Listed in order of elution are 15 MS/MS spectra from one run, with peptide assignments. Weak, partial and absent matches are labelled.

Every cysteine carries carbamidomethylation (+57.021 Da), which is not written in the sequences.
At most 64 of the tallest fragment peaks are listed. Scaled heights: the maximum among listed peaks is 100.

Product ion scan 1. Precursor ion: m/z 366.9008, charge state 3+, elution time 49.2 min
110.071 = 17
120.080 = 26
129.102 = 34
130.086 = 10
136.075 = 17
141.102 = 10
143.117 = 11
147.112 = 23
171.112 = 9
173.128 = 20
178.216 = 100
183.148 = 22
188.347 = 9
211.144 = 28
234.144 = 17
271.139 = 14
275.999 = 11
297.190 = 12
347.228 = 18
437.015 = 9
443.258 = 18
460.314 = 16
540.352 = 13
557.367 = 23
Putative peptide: VK(+114.04)TVPLLSK
Chance of being right: 99%
Lower-ranked matches: none in contention
Calculated monoisotopic mass: 1097.6808 Da
Precursor error: -0.2 ppm
Protein: Rac GTPase-activating protein 1 (RACGAP1, Q9H0H5)
Protein's organism: Homo sapiens
Neutral mass: 1097.681 Da
Fragment assignments: y_1-H2O 129.102, y_1-NH3 130.086, y_1 147.112, y_2 234.144, y_3 347.228, b_3 443.258, y_4 460.314, y_5 557.367

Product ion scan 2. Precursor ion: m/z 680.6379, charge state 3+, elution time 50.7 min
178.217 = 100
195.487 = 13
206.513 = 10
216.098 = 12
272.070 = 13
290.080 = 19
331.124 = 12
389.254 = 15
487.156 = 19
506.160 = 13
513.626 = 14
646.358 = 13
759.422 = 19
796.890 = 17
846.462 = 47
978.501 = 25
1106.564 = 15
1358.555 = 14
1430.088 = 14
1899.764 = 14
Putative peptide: ECSAGLDSNEMSLQEK(+114.04)K
Chance of being right: 85%
Lower-ranked matches: none in contention
Calculated monoisotopic mass: 2038.8936 Da
Precursor error: -0.8 ppm
Protein: HEAT repeat-containing protein 3 (HEATR3, Q7Z4Q2)
Protein's organism: Homo sapiens
Neutral mass: 2038.892 Da
Fragment assignments: internal-SAG 216.098, b_2-H2O 272.070, b_2 290.080, y_2 389.254, b_5-H2O 487.156, y_4 646.358, y_13²⁺ 796.890, y_6 846.462, y_8 1106.564

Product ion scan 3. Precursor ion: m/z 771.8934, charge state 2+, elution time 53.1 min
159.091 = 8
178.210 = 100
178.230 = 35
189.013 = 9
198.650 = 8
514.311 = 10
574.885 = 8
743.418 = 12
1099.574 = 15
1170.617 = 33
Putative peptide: WWAEVQQTPK(+114.04)R
Chance of being right: 90%
Lower-ranked matches: none in contention
Calculated monoisotopic mass: 1541.7739 Da
Precursor error: -1.1 ppm
Protein: Huntingtin (HTT, P42858)
Protein's organism: Homo sapiens
Neutral mass: 1541.772 Da
Fragment assignments: immonium W 159.091, y_3 514.311, y_5 743.418, y_8 1099.574, y_9 1170.617

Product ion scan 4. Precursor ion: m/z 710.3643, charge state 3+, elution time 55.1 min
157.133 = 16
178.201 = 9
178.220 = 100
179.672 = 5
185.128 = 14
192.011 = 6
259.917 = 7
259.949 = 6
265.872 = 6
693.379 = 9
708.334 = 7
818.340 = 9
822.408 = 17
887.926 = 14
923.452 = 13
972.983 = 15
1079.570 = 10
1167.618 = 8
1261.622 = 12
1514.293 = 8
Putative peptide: AIVAGDQNVEYK(+114.04)GTVWHK
Chance of being right: 50%
Lower-ranked matches: AIVAGDQNVEYKGTVWHK(+114.04), probability 10%
Positional isomers that this scan does not fully resolve.
Neutral mass: 2128.071 Da
Fragment assignments (top candidate): a_2 157.133, b_2 185.128, y_14²⁺ 887.926, b_16²⁺ 923.452, y_16²⁺ 972.983, y_9 1261.622

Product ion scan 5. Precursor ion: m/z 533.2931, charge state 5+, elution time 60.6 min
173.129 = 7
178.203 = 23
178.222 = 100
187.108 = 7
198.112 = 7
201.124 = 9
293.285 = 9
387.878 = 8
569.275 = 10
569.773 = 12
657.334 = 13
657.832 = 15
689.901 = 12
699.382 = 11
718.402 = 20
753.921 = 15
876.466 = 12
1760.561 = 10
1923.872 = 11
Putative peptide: VLAGQTLDINMAGEPKPDRPK(+114.04)GLK
Chance of being right: 35%
Lower-ranked matches: VLAGQTLDINMAGEPK(+114.04)PDRPKGLK, probability 20%; VLAGQTLDINMAGEPKPDRPKGLK(+114.04), probability 5%
Positional isomers that this scan does not fully resolve.
Neutral mass: 2661.429 Da
Fragment assignments (top candidate): y_11²⁺ 689.901, y_12²⁺ 718.402, y_13²⁺ 753.921, y_15²⁺ 876.466

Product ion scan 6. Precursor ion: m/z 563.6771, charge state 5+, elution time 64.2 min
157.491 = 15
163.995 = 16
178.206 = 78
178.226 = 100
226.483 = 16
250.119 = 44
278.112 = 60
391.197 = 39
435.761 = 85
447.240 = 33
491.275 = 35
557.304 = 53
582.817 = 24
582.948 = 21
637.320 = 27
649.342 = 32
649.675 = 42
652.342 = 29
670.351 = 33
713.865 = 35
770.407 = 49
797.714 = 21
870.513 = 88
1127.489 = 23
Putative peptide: NYIYEDAYDKLSPENEPDLK(+114.04)KR
Chance of being right: 50%
Lower-ranked matches: NYIYEDAYDKLSPENEPDLKK(+114.04)R, probability 40%
Positional isomers that this scan does not fully resolve.
Protein: Ubiquitin-protein ligase E3C (UBE3C, Q15386)
Protein's organism: Homo sapiens
Neutral mass: 2813.349 Da
Fragment assignments (top candidate): a_2 250.119, b_2 278.112, b_3 391.197, y_6²⁺ 435.761, y_10³⁺ 447.240, y_7-H2O²⁺ 491.275, y_8²⁺ 557.304, y_15³⁺ 649.342, y_15³⁺ isotope 649.675, y_10²⁺ 670.351, y_11²⁺ 713.865, y_12²⁺ 770.407, y_6 870.513

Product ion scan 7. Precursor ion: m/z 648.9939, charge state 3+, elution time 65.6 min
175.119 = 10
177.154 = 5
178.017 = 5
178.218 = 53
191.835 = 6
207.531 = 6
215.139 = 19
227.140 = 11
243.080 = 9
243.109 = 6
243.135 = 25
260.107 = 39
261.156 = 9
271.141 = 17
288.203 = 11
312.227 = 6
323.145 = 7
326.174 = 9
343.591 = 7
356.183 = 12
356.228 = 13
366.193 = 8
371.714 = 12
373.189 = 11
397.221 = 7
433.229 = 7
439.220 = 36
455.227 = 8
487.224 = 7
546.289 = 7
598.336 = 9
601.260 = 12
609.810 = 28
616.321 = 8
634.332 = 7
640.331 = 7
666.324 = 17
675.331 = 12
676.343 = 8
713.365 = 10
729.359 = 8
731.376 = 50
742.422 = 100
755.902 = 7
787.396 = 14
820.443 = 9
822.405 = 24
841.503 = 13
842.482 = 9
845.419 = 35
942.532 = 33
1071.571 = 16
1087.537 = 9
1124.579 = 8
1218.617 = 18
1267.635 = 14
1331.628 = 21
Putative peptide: ELLEQNPGK(+114.04)FEELER
Chance of being right: 90%
Lower-ranked matches: none in contention
Calculated monoisotopic mass: 1943.9589 Da
Precursor error: +0.5 ppm
Protein: TBC1 domain family member 10B (TBC1D10B, Q4KMP7)
Protein's organism: Homo sapiens
Neutral mass: 1943.960 Da
Fragment assignments: y_1 175.119, a_2 215.139, b_2 243.135, y_4 546.289, y_9²⁺ 609.810, y_5 675.331, y_6 822.405, y_9 1218.617

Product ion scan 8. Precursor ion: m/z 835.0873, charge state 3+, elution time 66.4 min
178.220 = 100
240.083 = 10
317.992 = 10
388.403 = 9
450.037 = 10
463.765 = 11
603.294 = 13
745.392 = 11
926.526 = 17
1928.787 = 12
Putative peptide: IVK(+114.04)GYTLADEEEDPLIYQHR
Chance of being right: 60%
Lower-ranked matches: none in contention
Neutral mass: 2502.240 Da
Fragment assignments: y_7²⁺ 463.765, y_4 603.294, y_7 926.526

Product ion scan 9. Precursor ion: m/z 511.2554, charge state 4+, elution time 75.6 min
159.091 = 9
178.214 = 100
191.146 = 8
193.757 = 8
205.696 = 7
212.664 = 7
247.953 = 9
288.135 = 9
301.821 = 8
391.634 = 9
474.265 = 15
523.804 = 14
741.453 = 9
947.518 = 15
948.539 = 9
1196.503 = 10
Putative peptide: SMEDFVTWVDSSKIK(+114.04)R
Chance of being right: 30%
Lower-ranked matches: SMEDFVTWVDSSK(+114.04)IKR, probability 30%
Positional isomers that this scan does not fully resolve.
Neutral mass: 2040.992 Da
Fragment assignments (top candidate): immonium W 159.091, y_7²⁺ 474.265, y_8²⁺ 523.804, y_7 947.518

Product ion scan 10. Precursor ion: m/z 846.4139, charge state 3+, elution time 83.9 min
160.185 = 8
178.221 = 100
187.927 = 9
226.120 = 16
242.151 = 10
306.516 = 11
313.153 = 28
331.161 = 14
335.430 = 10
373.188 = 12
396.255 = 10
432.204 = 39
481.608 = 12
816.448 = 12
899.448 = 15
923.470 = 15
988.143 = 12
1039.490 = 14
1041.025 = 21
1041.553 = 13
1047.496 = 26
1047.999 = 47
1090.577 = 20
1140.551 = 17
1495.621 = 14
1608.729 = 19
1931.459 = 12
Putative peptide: TTQIPQFLLDDCFK(+114.04)NGIPCR
Chance of being right: 90%
Lower-ranked matches: none in contention
Calculated monoisotopic mass: 2536.2203 Da
Precursor error: -0.2 ppm
Protein: 3'-5' RNA helicase YTHDC2 (YTHDC2, Q9H6S0)
Protein's organism: Homo sapiens
Neutral mass: 2536.220 Da
Fragment assignments: b_3-H2O 313.153, b_3 331.161, internal-PQF 373.188, y_3 432.204, y_16²⁺ 1047.496, y_16²⁺ isotope 1047.999, y_11 1495.621, y_12 1608.729

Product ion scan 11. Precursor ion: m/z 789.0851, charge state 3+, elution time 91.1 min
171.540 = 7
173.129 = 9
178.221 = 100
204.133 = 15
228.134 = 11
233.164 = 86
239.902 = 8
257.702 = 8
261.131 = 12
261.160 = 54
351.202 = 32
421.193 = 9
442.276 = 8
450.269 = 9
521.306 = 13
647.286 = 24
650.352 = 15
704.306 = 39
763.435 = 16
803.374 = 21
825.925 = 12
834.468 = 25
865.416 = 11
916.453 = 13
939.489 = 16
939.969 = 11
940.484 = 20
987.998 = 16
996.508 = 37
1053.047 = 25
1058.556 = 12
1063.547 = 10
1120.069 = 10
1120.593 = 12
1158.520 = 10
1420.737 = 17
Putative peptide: LFIGGLNTETNEK(+114.04)ALEAVFGK
Chance of being right: 99%
Lower-ranked matches: none in contention
Calculated monoisotopic mass: 2364.2325 Da
Precursor error: +0.4 ppm
Protein: RNA-binding motif protein, X chromosome (RBMX, P38159)
Protein's organism: Homo sapiens
Neutral mass: 2364.233 Da
Fragment assignments: y_2 204.133, internal-LN 228.134, a_2 233.164, b_2 261.160, y_3 351.202, y_4 450.269, y_5 521.306, y_6 650.352, y_7 763.435, y_14²⁺ 825.925, y_8 834.468, y_16²⁺ 939.489, y_18-NH3²⁺ 987.998, y_18²⁺ 996.508, y_19²⁺ 1053.047, y_12 1420.737

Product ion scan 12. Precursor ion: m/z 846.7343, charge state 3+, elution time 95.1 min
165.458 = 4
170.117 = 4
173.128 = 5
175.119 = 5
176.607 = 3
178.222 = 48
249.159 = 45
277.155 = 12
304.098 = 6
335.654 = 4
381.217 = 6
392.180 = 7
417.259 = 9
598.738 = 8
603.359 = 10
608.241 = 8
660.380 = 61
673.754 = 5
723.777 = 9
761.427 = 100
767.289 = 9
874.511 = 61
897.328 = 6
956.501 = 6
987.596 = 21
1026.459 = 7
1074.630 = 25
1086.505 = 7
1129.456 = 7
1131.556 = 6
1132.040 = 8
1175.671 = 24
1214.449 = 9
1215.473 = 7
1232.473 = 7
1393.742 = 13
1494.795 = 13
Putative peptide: YLDGMDSDFTSMTSLLTGSVK(+114.04)R
Chance of being right: 99%
Lower-ranked matches: none in contention
Calculated monoisotopic mass: 2537.1778 Da
Precursor error: +1.3 ppm
Protein: BET1-like protein (BET1L, Q9NYM9)
Protein's organism: Homo sapiens
Neutral mass: 2537.181 Da
Fragment assignments: y_1 175.119, a_2 249.159, b_2 277.155, internal-DGM 304.098, y_6²⁺ 381.217, b_3 392.180, y_2 417.259, y_4 603.359, y_5 660.380, y_6 761.427, y_7 874.511, b_8 897.328, y_8 987.596, y_9 1074.630, y_10 1175.671, b_11 1232.473, y_12 1393.742, y_13 1494.795

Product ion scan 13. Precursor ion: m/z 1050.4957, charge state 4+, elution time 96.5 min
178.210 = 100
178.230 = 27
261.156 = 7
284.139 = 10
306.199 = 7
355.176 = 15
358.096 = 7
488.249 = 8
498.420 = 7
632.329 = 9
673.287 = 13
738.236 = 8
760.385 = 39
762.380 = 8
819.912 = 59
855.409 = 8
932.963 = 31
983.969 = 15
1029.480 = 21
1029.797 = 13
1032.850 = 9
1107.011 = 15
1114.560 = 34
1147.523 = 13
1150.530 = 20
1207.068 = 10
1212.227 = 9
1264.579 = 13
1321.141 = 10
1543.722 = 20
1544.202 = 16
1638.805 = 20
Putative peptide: K(+114.04)CMLLPWAPTDMLDLSSCTPEPPAEHYQAILEENK
Chance of being right: 90%
Lower-ranked matches: none in contention
Calculated monoisotopic mass: 4197.9520 Da
Precursor error: +0.4 ppm
Protein: Tubulin--tyrosine ligase-like protein 12 (TTLL12, Q14166)
Protein's organism: Homo sapiens
Neutral mass: 4197.954 Da
Fragment assignments: y_2 261.156, internal-PW 284.139, internal-PWA 355.176, y_5 632.329, internal-PTDMLD 673.287, b_5 760.385, y_13-H2O²⁺ 762.380, y_14²⁺ 819.912, y_16²⁺ 932.963, y_19²⁺ 1107.011, b_8 1114.560, y_20²⁺ 1150.530, y_21²⁺ 1207.068, y_22²⁺ 1264.579, y_23²⁺ 1321.141, y_14 1638.805

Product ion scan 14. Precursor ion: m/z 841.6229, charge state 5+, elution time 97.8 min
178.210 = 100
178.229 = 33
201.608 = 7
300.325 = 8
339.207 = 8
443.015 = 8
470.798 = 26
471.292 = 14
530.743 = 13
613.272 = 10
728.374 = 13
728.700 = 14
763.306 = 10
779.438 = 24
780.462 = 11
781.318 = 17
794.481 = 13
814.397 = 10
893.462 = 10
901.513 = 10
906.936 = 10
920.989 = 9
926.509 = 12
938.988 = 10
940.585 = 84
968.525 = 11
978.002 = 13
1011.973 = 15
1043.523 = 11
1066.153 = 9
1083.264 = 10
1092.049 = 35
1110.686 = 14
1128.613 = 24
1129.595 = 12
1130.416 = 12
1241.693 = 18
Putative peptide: CSEGSFLLTTFPRPVTVEPMDQLDDEEGLPEK(+114.04)LVIK
Chance of being right: 50%
Lower-ranked matches: CSEGSFLLTTFPRPVTVEPMDQLDDEEGLPEKLVIK(+114.04), probability 5%
Positional isomers that this scan does not fully resolve.
Neutral mass: 4203.078 Da
Fragment assignments (top candidate): y_7²⁺ 470.798, y_18³⁺ 728.374, b_7-H2O 763.306, b_7 781.318, internal-PEK(+114.04)LVI 794.481, y_7 940.585, y_16²⁺ 978.002, y_17²⁺ 1043.523, y_18²⁺ 1092.049, y_9 1110.686

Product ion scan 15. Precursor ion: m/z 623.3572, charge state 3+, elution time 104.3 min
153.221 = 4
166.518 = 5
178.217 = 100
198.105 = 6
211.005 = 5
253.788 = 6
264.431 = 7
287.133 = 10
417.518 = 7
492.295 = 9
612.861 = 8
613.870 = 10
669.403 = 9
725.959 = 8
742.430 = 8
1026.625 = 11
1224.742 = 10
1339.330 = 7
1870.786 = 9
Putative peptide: TGQMLLAQGLILHFLGR
Chance of being right: 90%
Lower-ranked matches: none in contention
Calculated monoisotopic mass: 1867.0502 Da
Precursor error: -0.2 ppm
Protein: Cysteine protease ATG4C (ATG4C, Q96DT6)
Protein's organism: Homo sapiens
Neutral mass: 1867.050 Da
Fragment assignments: b_3 287.133, y_4 492.295, y_11²⁺ 612.861, y_12²⁺ 669.403, y_6 742.430

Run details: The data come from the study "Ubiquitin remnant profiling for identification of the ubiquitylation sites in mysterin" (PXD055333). The sample is from Homo sapiens. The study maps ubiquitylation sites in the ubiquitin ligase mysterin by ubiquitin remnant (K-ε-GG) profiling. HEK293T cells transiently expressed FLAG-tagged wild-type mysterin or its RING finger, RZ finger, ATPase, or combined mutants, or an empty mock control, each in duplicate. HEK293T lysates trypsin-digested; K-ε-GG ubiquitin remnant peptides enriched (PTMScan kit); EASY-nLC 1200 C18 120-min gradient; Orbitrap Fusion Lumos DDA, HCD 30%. Experimental condition: strain: HEK293T; material: cells; genotype: mysterin RING finger mutant (H4014N) overexpression; extract: K-ε-GG ubiquitin remnant peptide enrichment. The sample was digested using trypsin. Spectra were acquired by HCD fragmentation; the instrument was Orbitrap Fusion Lumos.